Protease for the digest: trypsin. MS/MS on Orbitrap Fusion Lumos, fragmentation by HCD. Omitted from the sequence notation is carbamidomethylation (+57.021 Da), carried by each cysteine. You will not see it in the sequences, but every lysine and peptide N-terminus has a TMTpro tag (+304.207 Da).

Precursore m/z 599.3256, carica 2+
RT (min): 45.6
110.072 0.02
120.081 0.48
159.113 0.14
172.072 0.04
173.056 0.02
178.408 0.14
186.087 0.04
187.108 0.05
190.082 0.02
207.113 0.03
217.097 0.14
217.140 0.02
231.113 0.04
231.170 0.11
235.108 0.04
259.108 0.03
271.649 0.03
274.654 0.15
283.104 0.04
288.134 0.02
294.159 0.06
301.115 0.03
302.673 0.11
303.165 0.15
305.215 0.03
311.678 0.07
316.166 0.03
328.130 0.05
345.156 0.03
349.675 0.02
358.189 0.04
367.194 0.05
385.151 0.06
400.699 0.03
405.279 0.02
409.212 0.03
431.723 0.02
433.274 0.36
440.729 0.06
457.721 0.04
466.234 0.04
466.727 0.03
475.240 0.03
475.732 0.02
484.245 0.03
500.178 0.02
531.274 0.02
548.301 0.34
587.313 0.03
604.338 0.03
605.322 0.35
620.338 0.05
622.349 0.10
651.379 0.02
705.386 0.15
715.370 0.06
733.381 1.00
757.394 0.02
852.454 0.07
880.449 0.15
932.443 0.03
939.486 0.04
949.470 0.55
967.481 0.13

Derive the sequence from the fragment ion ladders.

The uncharged mass of the precursor at m/z 599.3256 (2+) is 1196.637 Da.

b series (read from the N-terminus; start 1.007, a proton):
b1 433.274: +432.267 = Q with the terminal +304.21
b2 548.301: +115.027 = D
b3 605.322: +57.021 = G
b4 733.381: +128.059 = Q
b5 880.449: +147.068 = F
b6 967.481: +87.032 = S
Going from the last b ion to the whole peptide (MH+ minus water): 212.15 = a gap consistent with L/I + V

Reading, N- to C-terminus: QDGQFS<212.15> (unresolved stretches are given as masses).

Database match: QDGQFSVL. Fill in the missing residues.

Gap 212.15 -> VL (212.152)
Its calculated mass is 1196.636 Da, and the precursor gives 1196.637.

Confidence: 0.99
Assigned peaks:
733.381	b4
949.470	b6-H2O
120.081	immonium F
433.274	b1
605.322	b3
548.301	b2
705.386	a4
880.449	b5
217.097	int(FS-H2O)
159.113	int(SV-CO)
967.481	b6
231.170	y2
852.454	a5
715.370	b4-H2O
187.108	int(SV)
939.486	a6
235.108	int(FS)
186.087	int(GQ)
305.215	cleaved tag
587.313	b3-H2O
301.115	int(DGQ)
207.113	int(FS-CO)
531.274	b2-NH3
405.279	a1
173.056	int(DG)